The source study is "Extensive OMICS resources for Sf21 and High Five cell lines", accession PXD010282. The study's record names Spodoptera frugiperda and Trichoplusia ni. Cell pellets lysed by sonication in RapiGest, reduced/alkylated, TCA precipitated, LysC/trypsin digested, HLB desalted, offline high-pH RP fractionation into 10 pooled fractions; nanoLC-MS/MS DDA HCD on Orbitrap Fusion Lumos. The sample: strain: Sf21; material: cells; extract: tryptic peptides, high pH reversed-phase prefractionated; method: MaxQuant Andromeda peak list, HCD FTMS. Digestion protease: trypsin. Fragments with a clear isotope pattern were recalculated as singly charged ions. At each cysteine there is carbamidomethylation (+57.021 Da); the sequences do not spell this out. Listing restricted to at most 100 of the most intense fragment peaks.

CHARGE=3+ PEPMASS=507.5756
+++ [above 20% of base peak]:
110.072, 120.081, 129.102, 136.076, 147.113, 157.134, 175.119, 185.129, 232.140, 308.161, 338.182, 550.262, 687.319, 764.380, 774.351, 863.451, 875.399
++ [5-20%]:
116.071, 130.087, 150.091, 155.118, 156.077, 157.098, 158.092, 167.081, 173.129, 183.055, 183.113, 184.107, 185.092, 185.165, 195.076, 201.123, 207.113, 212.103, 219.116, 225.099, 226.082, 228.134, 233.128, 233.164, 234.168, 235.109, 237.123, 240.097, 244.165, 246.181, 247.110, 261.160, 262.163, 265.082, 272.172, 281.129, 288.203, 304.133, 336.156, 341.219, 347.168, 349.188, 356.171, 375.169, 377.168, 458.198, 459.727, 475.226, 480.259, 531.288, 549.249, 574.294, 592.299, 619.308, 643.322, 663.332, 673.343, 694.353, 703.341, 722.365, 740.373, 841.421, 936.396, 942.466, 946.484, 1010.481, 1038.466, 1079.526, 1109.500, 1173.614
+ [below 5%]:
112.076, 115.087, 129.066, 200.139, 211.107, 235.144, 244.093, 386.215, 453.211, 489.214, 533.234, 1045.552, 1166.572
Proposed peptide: NPSLAYTSHPDYR
Estimated confidence: 99%
Not ruled out: none
Formula: C67H97N19O22
Error: -0.4 ppm
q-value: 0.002
Neutral mass: 1519.705 Da
Annotated peaks:
ion	m/z
y(2)+	338.182
imm. H	110.072
imm. Y	136.076
y(4)+	550.262
y(1)+	175.119
y(7)+	875.399
y(5)+	687.319
y(6)+	774.351
y(8)+	1038.466
y(9)+	1109.500
b(2)-NH3+	195.076
b(2)+	212.103
internal-AYT	336.156
y(1)-NH3+	158.092
b(3)-H2O+	281.129
a(2)+	184.107
y(3)+	453.211
y(4)-NH3+	533.234